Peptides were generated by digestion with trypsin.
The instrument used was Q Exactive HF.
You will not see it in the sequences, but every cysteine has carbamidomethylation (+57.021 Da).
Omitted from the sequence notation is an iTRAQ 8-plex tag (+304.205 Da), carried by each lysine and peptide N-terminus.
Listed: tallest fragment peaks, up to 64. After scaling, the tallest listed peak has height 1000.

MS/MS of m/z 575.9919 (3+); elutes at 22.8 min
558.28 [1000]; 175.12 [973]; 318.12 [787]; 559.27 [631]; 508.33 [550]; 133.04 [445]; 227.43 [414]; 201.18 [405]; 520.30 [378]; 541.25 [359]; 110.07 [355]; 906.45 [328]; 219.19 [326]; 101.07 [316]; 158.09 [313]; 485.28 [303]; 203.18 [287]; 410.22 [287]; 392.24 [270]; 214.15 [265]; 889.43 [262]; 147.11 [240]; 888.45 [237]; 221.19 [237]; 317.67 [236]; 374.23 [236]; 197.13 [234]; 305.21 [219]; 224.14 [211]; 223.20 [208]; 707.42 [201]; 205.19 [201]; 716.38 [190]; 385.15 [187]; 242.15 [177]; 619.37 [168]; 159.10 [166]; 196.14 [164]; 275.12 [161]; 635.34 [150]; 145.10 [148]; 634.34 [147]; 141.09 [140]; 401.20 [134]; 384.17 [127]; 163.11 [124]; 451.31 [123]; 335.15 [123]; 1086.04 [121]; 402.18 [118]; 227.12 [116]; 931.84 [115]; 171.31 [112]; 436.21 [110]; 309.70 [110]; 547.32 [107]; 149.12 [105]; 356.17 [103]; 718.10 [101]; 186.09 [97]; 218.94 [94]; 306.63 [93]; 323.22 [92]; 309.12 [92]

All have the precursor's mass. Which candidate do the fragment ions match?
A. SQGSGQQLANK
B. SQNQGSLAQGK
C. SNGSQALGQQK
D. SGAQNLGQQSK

Pick B, SQNQGSLAQGK. Matched b and y ions stand at 2 for A, 6 for B, 2 for C and 2 for D.

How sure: 99%
Assigned peaks: [(508.33, "y2"), (520.30, "b2"), (906.45, "b6"), (101.07, "imm. Q"), (392.24, "b1"), (889.43, "b6-NH3"), (888.45, "b6-H2O"), (707.42, "y4"), (619.37, "y3-NH3"), (634.34, "b3"), (451.31, "y1")]